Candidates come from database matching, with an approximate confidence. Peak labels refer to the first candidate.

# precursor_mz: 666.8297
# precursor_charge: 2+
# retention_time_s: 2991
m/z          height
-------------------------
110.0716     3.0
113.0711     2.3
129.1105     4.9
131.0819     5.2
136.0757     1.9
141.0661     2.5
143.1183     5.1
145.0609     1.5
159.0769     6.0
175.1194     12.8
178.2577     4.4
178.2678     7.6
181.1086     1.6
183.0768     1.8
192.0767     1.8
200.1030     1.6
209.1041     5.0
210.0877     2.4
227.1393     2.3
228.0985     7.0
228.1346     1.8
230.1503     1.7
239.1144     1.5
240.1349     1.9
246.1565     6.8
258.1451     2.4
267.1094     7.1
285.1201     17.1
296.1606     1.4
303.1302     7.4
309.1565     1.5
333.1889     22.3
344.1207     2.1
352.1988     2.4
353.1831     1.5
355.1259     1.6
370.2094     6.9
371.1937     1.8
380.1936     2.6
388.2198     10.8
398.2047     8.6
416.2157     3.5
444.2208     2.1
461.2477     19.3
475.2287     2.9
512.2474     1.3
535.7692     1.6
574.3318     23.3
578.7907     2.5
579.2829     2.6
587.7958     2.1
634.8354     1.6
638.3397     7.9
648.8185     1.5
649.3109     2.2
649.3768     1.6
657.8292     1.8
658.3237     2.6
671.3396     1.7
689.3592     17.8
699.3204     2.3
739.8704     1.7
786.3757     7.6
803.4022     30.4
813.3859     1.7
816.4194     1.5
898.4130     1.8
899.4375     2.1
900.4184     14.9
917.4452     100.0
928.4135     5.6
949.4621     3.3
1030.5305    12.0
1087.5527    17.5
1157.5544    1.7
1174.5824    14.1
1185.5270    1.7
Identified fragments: 175.1194 y(1) +R, 246.1565 y(2) +A, 333.1889 y(3) +S, 461.2477 y(4) +Q, 574.3318 y(5) +L, 689.3592 y(6) +D, 803.4022 y(7) +N, 917.4452 y(8) +N, 1030.5305 y(9) +I, 1087.5527 y(10) +G, 1174.5824 y(11) +S, 587.7958 y(11)^2, 159.0769 b(2) +GT, 303.1302 b(4) +SG, 416.2157 b(5) +I, 444.2208 y(4)-NH3, 786.3757 y(7)-NH3, 899.4375 y(8)-H2O, 900.4184 y(8)-NH3, 535.7692 y(10)-NH3^2, 1157.5544 y(11)-NH3, 578.7907 y(11)-H2O^2, 579.2829 y(11)-NH3^2, 141.0661 b(2)-H2O, 228.0985 b(3)-H2O, 285.1201 b(4)-H2O, 398.2047 b(5)-H2O, 512.2474 b(6)-H2O, 131.0819 a(2), 388.2198 a(5), 657.8292 parent-H2O^2, 658.3237 parent-NH3^2, 145.0609 int. SG, 228.1346 int. IN, 240.1349 int. SGI-H2O, 258.1451 int. SGI, 344.1207 int. NND
Possible sequences:
#1 GTSGINNDLQSAR (very strong)
Modifications: none
Calculated monoisotopic mass: 1331.6430 Da
Backbone bonds with an ion: 11 of 12
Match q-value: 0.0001
Protein's organism: Rhizobium etli
Neutral mass: 1331.645 Da
Stretches of unproven order: G1-T2

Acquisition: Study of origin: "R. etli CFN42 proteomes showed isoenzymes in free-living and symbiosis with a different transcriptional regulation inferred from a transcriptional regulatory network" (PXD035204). Taxon: Rhizobium etli CFN 42. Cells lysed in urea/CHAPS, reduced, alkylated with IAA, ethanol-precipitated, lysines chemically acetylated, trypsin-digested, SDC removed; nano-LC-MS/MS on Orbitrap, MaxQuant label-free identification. The proteins underwent trypsin digestion. Fragmentation by HCD; spectra measured on LTQ.